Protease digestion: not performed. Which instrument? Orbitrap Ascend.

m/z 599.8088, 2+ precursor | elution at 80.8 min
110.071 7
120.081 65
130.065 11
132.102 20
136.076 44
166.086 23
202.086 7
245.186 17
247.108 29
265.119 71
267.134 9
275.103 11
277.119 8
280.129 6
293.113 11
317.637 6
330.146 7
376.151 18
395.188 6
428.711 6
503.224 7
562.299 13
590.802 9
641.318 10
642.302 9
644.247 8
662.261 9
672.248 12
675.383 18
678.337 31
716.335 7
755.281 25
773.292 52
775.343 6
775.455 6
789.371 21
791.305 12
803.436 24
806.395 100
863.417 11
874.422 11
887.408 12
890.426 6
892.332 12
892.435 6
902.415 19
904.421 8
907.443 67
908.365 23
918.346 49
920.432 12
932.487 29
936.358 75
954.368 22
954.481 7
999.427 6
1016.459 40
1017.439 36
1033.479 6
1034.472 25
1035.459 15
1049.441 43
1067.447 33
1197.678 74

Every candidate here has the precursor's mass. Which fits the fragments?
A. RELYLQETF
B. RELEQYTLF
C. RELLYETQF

Select A (RELYLQETF).

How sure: 98%
Ion assignments: 120.081 -> Imm-F | 136.076 -> Imm-Y | 166.086 -> y_1 | 267.134 -> y_2 | 562.299 -> b_4 | 590.802 -> p-H2O++ | 675.383 -> b_5 | 803.436 -> b_6 | 932.487 -> b_7
Likely co-fragmented peptide: EYTPRSWNF, charge 2, m/z 600.28; its peaks: 280.129 -> y_2 | 293.113 -> b_2 | 806.395 -> y_6 | 907.443 -> y_7 | 920.432 -> b_7 | 1034.472 -> b_8